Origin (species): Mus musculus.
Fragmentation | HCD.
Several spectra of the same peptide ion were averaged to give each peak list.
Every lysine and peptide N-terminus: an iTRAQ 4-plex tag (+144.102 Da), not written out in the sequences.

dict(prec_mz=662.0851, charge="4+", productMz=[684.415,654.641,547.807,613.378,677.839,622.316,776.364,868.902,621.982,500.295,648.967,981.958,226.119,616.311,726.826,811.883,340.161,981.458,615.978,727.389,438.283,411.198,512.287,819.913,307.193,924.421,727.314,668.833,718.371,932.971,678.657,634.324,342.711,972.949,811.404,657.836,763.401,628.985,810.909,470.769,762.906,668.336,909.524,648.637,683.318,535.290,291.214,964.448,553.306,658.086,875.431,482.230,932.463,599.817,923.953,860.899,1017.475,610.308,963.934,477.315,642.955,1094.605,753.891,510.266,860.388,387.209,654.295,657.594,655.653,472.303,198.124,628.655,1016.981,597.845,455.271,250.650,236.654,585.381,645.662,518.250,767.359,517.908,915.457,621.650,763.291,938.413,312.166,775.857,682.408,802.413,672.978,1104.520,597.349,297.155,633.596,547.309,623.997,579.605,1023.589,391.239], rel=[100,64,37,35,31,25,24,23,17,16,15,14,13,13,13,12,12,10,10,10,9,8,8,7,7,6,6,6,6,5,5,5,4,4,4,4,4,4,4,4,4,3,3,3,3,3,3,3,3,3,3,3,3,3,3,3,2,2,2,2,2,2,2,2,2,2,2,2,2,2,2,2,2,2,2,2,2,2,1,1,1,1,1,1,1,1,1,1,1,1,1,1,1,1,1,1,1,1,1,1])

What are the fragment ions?
198.124: PQ-28 internal
226.119: PQ internal
291.214: y1
297.155: APQ internal
340.161: PQN internal
387.209: b2
411.198: APQN internal
438.283: y2
470.769: y5^2
472.303: a3
500.295: b3
510.266: PQNAV internal
517.908: y10^3
518.250: y10^3 isotope
535.290: y6^2
553.306: y3
579.605: y12^3
585.381: a4
599.817: y7^2
613.378: b4
634.324: y8-98^2
654.641: y14^3
657.836: parent-17^4
658.086: parent-17^4 isotope
668.336: y4
677.839: y9-98^2
683.318: y8^2
684.415: b5
726.826: y9^2
767.359: y10-18^2
776.364: y10^2
811.883: y11^2
819.913: y12-98^2
860.388: y12-17^2
860.899: y12-17^2 isotope
868.902: y12^2
909.524: b7
924.421: y13-17^2
932.463: y14-98^2
932.971: y14-98^2 isotope
972.949: y14-17^2
981.458: y14^2
981.958: y14^2 isotope
1016.981: y15^2
1017.475: y15^2 isotope
1094.605: b9
1104.520: b17^2

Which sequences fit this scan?
QNLLAPQNAVSS[+79.9663]EEKDDFK
Certainty: 95%
Alternative assignments: -

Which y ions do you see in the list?
y1, y2, y3, y4, y5, y6, y7, y8, y9, y10, y11, y12, y14 and y15.